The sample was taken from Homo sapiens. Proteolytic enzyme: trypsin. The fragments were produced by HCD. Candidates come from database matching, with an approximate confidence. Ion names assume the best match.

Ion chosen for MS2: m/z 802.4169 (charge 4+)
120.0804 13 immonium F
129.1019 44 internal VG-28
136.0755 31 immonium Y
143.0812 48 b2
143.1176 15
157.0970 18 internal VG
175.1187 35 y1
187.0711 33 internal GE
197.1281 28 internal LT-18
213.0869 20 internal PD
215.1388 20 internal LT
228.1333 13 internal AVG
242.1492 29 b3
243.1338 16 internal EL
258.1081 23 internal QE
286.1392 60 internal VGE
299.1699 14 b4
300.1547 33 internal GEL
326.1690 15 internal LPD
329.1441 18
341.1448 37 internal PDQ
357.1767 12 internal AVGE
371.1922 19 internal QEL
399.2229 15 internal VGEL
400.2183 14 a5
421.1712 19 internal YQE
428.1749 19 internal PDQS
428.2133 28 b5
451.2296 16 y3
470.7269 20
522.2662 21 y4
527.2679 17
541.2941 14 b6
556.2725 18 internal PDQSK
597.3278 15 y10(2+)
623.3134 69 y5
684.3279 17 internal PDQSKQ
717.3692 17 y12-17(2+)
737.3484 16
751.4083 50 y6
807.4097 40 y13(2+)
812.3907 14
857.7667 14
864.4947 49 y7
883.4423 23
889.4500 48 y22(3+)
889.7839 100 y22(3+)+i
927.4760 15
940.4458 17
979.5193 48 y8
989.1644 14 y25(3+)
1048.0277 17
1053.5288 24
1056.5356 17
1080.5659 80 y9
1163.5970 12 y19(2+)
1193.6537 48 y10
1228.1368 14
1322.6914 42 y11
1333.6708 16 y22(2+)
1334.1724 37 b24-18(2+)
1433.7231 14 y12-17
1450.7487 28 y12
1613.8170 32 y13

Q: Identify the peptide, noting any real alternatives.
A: AAVGELPDQSKQQQIYQELTDLKTAFER
ID confidence: 99%
Other candidates: none

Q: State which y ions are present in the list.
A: y1, y3, y4, y5, y6, y7, y8, y9, y10, y11, y12, y13, y19, y22 and y25.

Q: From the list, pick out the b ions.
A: b2, b3, b4, b5 and b6.

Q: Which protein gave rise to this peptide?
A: C-type lectin domain family 4 member M (CLEC4M, Q9H2X3), residues 236 to 263.

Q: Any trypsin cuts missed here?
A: Missed cleavage count: 2; located after K11 and K23.